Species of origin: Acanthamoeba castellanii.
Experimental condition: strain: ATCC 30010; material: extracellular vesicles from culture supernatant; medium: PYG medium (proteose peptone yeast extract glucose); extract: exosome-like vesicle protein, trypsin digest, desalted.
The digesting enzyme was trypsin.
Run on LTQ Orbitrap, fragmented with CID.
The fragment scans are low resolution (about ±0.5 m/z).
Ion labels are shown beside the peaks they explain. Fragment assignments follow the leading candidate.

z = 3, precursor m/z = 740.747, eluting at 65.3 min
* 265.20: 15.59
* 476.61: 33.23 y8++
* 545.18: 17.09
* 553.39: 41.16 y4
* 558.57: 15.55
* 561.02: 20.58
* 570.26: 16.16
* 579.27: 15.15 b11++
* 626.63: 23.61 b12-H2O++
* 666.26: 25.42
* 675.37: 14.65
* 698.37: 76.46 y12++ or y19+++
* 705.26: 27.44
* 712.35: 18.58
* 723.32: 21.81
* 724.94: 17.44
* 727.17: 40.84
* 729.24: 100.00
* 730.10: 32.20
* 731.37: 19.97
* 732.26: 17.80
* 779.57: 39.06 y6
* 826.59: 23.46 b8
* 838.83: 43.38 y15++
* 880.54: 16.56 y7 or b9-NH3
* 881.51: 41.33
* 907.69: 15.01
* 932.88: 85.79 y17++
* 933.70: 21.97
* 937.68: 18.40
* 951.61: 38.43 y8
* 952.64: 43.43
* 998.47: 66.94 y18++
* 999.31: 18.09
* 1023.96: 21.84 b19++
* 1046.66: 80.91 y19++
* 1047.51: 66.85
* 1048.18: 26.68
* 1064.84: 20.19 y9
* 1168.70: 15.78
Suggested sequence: KPMSTPAIAQMLATILYSKR (confident, 99%)
Modifications: none
Molecular formula: C99H170N26O27S2
Monoisotopic mass: 2219.2170 Da
Share of listed intensity explained: 48%
Backbone bonds with an ion: 10 of 19
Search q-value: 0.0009
Protein match: Proteasome subunit beta (ACA1_057790, L8GX50)
Protein positions: 103-122
Order taken from the database: S4-T5, P6-I8, A9-M11, A13-T14, Y17-K19